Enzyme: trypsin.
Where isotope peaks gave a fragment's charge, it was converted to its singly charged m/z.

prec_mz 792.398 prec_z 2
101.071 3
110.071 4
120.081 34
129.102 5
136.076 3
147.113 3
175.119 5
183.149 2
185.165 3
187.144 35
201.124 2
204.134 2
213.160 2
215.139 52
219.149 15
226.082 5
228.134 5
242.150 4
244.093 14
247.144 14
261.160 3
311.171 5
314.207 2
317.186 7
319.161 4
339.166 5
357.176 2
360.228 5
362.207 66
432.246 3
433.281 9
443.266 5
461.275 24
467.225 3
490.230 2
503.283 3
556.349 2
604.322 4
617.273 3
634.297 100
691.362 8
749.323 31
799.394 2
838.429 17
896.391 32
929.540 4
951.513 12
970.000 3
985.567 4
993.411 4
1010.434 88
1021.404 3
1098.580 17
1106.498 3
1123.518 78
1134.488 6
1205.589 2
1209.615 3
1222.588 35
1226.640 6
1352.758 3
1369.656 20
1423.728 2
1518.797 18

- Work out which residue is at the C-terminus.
  Arginine [R].

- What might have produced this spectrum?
  TLFVINFDPTC(cam)TR (0.99)

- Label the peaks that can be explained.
  120.08 immonium F; 175.12 y(1); 185.17 internal-VI-CO; 187.14 a(2); 213.16 internal-VI; 215.14 b(2); 219.15 internal-FV-CO; 228.13 internal-IN; 247.14 internal-FV; 261.16 internal-LF; 360.23 internal-LFV; 362.21 b(3); 433.28 a(4); 443.27 b(4)-H2O; 461.28 b(4); 490.23 internal-INFD; 556.35 b(5)-H2O; 617.27 y(5)-NH3; 634.30 y(5); 749.32 y(6); 896.39 y(7); 993.41 y(8)-NH3; 1010.43 y(8); 1106.50 y(9)-NH3; 1123.52 y(9); 1222.59 y(10); 1369.66 y(11)